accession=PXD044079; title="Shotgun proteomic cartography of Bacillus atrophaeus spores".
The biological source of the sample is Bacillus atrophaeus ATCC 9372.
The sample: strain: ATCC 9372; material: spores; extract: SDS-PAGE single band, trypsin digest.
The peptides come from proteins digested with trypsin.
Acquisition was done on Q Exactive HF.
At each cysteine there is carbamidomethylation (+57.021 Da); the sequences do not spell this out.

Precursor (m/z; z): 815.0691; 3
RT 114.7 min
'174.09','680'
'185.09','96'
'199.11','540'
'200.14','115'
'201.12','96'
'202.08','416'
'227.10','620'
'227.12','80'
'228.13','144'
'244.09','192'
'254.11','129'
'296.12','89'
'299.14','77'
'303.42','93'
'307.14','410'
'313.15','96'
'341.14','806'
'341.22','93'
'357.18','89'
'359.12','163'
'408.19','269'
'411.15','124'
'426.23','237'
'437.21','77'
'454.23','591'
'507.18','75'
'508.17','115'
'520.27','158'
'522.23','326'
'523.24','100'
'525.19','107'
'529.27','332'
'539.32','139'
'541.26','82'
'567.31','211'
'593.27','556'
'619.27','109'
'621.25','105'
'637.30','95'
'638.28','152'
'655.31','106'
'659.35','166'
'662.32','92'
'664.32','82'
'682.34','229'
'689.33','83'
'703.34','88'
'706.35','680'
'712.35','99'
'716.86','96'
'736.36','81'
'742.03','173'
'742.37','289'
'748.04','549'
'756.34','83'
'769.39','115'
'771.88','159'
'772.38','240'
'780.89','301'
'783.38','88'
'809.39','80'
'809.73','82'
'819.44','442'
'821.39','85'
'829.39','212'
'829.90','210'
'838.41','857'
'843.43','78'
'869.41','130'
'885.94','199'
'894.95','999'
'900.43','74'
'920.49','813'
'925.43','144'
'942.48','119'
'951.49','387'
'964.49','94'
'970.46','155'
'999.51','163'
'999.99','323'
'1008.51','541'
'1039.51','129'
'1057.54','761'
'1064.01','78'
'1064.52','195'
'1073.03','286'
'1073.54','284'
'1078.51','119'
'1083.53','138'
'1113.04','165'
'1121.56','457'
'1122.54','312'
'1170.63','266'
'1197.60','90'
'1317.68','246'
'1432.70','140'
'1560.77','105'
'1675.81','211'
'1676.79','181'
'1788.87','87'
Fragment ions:
ion	m/z
a2	174.09
int SP	185.09
int PE-CO	199.11
int NL-CO	200.14
b2	202.08
int PE	227.10
int NL	228.13
int EN	244.09
b3	299.14
y2	307.14
int PEN	341.14
int NLI	341.22
int ENL	357.18
int DQD	359.12
y3	408.19
b4-NH3	411.15
int PENL	454.23
y9-H2O++	520.27
y4	522.23
b5-NH3	525.19
y9++	529.27
int PENLI	567.31
y5	593.27
b6-H2O	637.30
b6-NH3	638.28
b6	655.31
y11++	659.35
int PENLID	682.34
y6-NH3	689.33
y6	706.35
y12++	716.86
y19+++	748.04
y13-H2O++	771.88
y13-NH3++	772.38
y13++	780.89
precursor-NH3+++	809.39
y7	819.44
y14-H2O++	829.39
y14-NH3++	829.90
y14++	838.41
y15-H2O++	885.94
y15++	894.95
y8	920.49
y16-H2O++	942.48
y16++	951.49
y17-H2O++	999.51
y17-NH3++	999.99
y17++	1008.51
y9	1057.54
y18-H2O++	1064.01
y18-NH3++	1064.52
y18++	1073.03
y19-NH3++	1113.04
y19++	1121.56
y10	1170.63
y11	1317.68
y12	1432.70
y13	1560.77
y14	1675.81
y15	1788.87
Top hit: NSPENLIDQDFLHTILANTCK, high, 99%
Mods: only the fixed ones | Molecular formula: C105H167N29O36S | Calculated monoisotopic mass: 2442.1849 Da | Intensity explained: 79% | Backbone bonds with an ion: 18 of 20 | From protein: 3-oxoacyl-(Acyl-carrier-protein) synthase 2 (BATR1942_00925, A0ABM5LTI8) | Protein positions: 122-142 | Protein's organism: Bacillus atrophaeus | Precursor neutral mass: 2442.185 Da